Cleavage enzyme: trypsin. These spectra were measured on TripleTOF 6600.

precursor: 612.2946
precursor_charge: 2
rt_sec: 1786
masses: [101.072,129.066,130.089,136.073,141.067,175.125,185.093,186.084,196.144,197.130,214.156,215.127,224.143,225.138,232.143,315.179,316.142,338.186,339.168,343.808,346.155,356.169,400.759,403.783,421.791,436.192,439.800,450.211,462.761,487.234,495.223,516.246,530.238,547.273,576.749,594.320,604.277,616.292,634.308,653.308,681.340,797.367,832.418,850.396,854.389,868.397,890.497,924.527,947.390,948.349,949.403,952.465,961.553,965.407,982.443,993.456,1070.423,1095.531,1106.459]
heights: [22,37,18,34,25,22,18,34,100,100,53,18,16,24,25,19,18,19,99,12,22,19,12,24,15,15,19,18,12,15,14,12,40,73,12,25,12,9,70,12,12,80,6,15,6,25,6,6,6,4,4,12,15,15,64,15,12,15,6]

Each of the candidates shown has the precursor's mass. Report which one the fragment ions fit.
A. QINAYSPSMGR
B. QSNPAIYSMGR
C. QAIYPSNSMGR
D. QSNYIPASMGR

A, namely QINAYSPSMGR.

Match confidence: almost certain
Peaks accounted for: b3-17 339.17; y7 797.37; y5 547.27; y6 634.31; y9 982.44; a2 214.16; y5-17 530.24; Imm-Y 136.07; y2 232.14; y8 868.40; y3-17 346.16; a1 101.07; b3-18 338.19; SP internal 185.09; y4 450.21; b2-18 224.14; y8-18 850.40; y9-17 965.41; y10 1095.53; y6-18 616.29